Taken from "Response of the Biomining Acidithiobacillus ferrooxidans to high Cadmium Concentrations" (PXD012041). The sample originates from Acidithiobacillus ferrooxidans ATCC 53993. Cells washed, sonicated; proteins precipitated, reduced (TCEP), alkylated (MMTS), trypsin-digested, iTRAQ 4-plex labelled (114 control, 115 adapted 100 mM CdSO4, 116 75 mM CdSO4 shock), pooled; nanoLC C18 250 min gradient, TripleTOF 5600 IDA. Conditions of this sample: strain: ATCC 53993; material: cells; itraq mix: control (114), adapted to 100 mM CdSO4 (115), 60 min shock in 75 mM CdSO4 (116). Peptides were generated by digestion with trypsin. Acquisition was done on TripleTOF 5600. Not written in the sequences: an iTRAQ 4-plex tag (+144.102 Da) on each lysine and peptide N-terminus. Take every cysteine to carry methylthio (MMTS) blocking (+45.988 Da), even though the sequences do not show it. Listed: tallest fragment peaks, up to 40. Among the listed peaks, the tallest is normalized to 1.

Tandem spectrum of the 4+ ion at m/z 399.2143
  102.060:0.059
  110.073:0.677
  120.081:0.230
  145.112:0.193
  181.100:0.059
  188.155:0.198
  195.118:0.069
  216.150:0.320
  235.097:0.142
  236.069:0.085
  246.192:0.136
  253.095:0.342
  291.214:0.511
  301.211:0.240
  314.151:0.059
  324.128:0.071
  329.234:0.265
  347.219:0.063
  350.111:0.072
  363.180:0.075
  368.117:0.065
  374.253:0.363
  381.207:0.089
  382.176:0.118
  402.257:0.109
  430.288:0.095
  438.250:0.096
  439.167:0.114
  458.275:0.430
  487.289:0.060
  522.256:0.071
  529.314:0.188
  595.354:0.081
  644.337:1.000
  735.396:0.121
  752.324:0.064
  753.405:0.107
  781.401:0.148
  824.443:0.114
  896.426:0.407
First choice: ALEADHDFLM[+15.9949]K [near certain, 99%]
Elemental formula: C65[13C]6H112N16[15N]2O21S | Mass error: +10.6 ppm | Explained intensity: 71% | Cleavages seen: 10 of 10 | Protein: Glutamine synthetase (glnA, P07804) | Protein's organism: Acidithiobacillus ferrooxidans | Observed mass: 1592.828 Da | Order not shown by the fragments: none
Ions assigned: immonium H = 110.073; immonium F = 120.081; a(1) = 188.155; b(1) = 216.150; DH internal = 253.095; y(1) = 291.214; b(2) = 329.234; y(2)-CH4SO = 374.253; a(3) = 430.288; y(2) = 438.250; b(3) = 458.275; b(8)²⁺ = 522.256; b(4) = 529.314; b(5) = 644.337; a(6) = 753.405; b(6) = 781.401; b(7) = 896.426